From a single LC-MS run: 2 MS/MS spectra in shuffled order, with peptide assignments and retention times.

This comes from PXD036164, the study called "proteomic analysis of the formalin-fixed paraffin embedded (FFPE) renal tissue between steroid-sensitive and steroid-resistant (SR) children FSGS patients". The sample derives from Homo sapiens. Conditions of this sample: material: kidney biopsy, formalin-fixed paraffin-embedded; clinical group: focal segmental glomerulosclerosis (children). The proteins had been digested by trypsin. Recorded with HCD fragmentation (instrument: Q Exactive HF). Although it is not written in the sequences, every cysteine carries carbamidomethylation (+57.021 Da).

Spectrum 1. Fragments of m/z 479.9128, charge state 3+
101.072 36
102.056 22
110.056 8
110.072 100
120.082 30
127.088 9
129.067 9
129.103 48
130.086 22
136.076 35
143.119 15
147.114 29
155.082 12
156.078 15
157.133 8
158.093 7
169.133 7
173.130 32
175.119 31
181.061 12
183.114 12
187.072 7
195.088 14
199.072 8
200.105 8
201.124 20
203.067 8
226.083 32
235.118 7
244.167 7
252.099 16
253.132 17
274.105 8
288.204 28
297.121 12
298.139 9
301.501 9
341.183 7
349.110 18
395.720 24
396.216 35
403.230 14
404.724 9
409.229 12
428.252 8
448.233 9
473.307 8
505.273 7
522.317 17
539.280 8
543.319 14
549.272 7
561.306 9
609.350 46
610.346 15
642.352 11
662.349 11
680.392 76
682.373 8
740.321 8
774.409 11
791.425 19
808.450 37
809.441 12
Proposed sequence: ENADSLQASLRPH, firm, 99%
Fragment annotation:
101.072,imm(Q)
102.056,a1
110.072,imm(H)
156.078,y1
173.130,int. SL-CO
183.114,int. SL-H2O
187.072,int. AD
200.105,int. QA
201.124,int. SL
203.067,int. DS
226.083,b2-H2O
253.132,y2
274.105,int. ADS
297.121,b3-H2O
395.720,y7-H2O^2+
396.216,y7-NH3^2+
404.724,y7^2+
409.229,y3
522.317,y4
609.350,y5
680.392,y6
740.321,b7-H2O
791.425,y7-NH3
808.450,y7
RT (min): 18.5

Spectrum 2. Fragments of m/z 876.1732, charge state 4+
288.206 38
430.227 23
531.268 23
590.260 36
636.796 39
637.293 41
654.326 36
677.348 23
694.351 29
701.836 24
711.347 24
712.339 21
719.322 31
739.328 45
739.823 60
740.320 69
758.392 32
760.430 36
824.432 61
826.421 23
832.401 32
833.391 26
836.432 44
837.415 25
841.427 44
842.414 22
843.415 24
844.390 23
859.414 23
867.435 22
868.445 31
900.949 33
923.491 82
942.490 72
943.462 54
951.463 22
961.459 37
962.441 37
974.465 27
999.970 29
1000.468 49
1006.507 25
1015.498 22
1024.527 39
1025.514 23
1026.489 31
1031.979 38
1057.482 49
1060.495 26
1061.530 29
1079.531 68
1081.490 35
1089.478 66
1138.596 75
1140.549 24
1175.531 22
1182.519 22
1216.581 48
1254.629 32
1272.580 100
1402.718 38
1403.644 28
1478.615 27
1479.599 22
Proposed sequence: YPIEHGIITNWDDM(ox)EK(fo)IWHHTFYNELR, good, 90%
Fragment annotation:
288.206,y2
531.268,y8-H2O^2+
654.326,b11-NH3^2+
694.351,y5
701.836,y10^2+
711.347,b12-H2O^2+
758.392,y11^2+
836.432,y12^2+
841.427,y6
900.949,y13^2+
923.491,b8
974.465,y14^2+
1000.468,y23^3+
1024.527,b9
1031.979,y15^2+
1061.530,y8-H2O
1079.531,y8
1089.478,y16^2+
1138.596,b10
1182.519,y17^2+
1216.581,y9
RT (min): 51.5